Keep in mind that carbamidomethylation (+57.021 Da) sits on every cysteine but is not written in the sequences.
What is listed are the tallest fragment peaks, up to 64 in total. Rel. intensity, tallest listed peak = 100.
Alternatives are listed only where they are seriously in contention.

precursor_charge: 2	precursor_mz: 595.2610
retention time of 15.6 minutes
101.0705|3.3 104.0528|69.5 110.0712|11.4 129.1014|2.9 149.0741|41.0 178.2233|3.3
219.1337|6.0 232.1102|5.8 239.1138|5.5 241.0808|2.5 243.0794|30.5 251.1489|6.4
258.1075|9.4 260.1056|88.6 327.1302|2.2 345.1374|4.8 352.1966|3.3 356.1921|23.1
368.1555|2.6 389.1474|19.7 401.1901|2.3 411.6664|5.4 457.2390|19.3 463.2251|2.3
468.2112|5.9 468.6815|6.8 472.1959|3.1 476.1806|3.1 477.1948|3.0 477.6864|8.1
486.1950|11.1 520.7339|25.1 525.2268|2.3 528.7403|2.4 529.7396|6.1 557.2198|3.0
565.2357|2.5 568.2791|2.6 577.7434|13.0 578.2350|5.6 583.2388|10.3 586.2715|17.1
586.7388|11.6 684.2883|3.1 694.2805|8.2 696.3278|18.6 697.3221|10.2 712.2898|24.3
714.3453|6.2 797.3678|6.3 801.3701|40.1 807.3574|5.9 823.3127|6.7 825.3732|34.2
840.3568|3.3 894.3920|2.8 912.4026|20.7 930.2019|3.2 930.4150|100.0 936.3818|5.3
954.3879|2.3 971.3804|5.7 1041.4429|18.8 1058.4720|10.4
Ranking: {"MQESQETHIS": 0.99}
Molecular formula: C47H76N14O20S
Calculated mass: 1188.5081 Da
Explained intensity: 71%
Bonds covered: 7 of 9
Precursor neutral mass: 1188.507 Da
Specificity: one end was not made by the enzyme
Matched peaks: {"y8+": 930.4150, "b2+": 260.1056, "imm(M)": 104.0528, "y7+": 801.3701, "b2-NH3+": 243.0794, "y9-H2O++": 520.7339, "y3+": 356.1921, "y8-H2O+": 912.4026, "b3+": 389.1474, "y4+": 457.2390, "y9-NH3+": 1041.4429, "y6-H2O+": 696.3278, "imm(H)": 110.0712, "b8++": 486.1950, "y9+": 1058.4720, "y6-H2O+ isotope": 697.3221, "QE internal": 258.1075, "b8-NH3++": 477.6864, "HI internal": 251.1489, "y6+": 714.3453, "y9++": 529.7396, "y2+": 219.1337, "a2+": 232.1102, "b8+": 971.3804, "TH internal": 239.1138, "QES internal": 345.1374, "imm(Q)": 101.0705, "THI internal": 352.1966, "b4+": 476.1806, "b8-H2O++": 477.1948, "ETH internal": 368.1555, "y7++": 401.1901, "QES-H2O internal": 327.1302}

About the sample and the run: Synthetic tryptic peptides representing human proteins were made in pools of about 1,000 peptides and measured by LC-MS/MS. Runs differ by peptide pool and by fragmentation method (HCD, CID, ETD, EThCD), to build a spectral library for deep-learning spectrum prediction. Recorded for this sample: run type: standard; material: synthetic tryptic peptide pool. The peptide ions were fragmented by HCD; the mass spectrometer was Orbitrap Fusion ETD. Origin: chemical peptide synthesis.